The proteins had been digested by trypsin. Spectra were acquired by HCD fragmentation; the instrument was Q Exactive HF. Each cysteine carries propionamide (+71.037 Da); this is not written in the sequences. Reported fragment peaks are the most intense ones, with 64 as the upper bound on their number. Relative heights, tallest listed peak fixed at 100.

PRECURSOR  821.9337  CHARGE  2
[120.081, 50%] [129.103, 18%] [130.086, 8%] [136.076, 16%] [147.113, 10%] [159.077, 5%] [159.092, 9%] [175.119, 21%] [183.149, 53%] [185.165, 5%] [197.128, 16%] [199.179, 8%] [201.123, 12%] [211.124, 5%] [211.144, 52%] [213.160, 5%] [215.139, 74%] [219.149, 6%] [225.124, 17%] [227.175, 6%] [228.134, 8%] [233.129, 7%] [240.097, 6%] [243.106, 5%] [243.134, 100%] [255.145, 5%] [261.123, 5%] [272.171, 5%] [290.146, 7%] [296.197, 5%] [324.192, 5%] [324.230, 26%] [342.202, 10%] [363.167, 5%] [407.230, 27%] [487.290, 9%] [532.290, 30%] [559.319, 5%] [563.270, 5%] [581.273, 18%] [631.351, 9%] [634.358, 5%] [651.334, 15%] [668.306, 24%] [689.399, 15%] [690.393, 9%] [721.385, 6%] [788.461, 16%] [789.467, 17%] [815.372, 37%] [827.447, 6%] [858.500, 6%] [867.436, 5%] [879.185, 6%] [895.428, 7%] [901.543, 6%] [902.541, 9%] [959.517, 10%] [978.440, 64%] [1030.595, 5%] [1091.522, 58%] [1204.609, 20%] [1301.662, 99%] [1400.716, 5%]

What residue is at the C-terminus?
K, that is, lysine.

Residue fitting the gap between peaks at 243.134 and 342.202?
Observed 99.068, residue mass 99.068, matched to valine (V).

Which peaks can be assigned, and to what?
147.113	y1
407.230	y3
581.273	y4
668.306	y5
815.372	y6
978.440	y7
1091.522	y8
1204.609	y9
1301.662	y10
651.334	y10^2
1400.716	y11
243.134	b2
342.202	b3
129.103	y1-18
130.086	y1-17
225.124	b2-18
324.192	b3-18
215.139	a2
183.149	int(PL-28)
185.165	int(LV-28)
197.128	int(VP)
199.179	int(LL-28)
211.144	int(PL)
213.160	int(LV)
227.175	int(LL)
233.129	int(PY-28)
261.123	int(PY)
324.230	int(PLL)
487.290	int(PLLY)
634.358	int(PLLYF)
120.081	imm. F
136.076	imm. Y

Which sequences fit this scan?
1) ELVPLLYFSCPYK, probability 99%